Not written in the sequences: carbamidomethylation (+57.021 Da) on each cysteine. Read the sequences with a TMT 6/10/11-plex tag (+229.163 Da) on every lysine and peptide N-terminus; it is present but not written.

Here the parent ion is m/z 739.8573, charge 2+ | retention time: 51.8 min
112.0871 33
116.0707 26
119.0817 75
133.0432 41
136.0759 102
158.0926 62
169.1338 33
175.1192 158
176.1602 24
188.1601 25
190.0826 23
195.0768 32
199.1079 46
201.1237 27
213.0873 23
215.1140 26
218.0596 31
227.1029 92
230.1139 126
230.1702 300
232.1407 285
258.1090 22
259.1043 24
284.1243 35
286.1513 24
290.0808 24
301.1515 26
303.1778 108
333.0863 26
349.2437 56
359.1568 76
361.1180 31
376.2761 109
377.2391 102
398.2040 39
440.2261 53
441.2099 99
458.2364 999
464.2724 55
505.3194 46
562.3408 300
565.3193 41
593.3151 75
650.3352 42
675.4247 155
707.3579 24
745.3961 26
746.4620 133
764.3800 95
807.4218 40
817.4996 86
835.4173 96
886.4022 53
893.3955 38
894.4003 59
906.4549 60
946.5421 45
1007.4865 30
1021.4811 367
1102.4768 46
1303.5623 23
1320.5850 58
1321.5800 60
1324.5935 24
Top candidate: FSEGGGAADPEGR (prob. 99%)
Modified residues: only the fixed ones
Elemental formula: C59[13C]4H96N17[15N]O23
Calculated mass: 1477.7000 Da
Mass error: +0.0 ppm
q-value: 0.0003
Order taken from the database: P10-E11
Matched peaks: 175.1192: y1 | 232.1407: y2 | 458.2364: y4 | 886.4022: y10 | 1102.4768: y12 | 377.2391: b1 | 464.2724: b2 | 593.3151: b3 | 650.3352: b4 | 707.3579: b5 | 764.3800: b6 | 835.4173: b7 | 906.4549: b8 | 1021.4811: b9 | 158.0926: y1-NH3 | 215.1140: y2-NH3 | 440.2261: y4-H2O | 441.2099: y4-NH3 | 349.2437: a1 | 565.3193: a3 | 807.4218: a7 | 199.1079: internal PE-CO | 213.0873: internal DP | 227.1029: internal PE | 258.1090: internal AAD | 284.1243: internal ADP | 112.0871: imm. R-NH3 | 230.1702: intact tag

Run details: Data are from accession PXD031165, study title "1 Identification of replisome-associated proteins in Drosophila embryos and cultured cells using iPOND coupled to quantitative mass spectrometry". This one is from Drosophila melanogaster. Experimental condition: extract: iPOND streptavidin pull-down of EdU-labelled nascent chromatin; multiplexed conditions: EdU pulse and thymidine chase replicates. The peptides come from proteins digested with trypsin. Spectra were acquired by HCD fragmentation.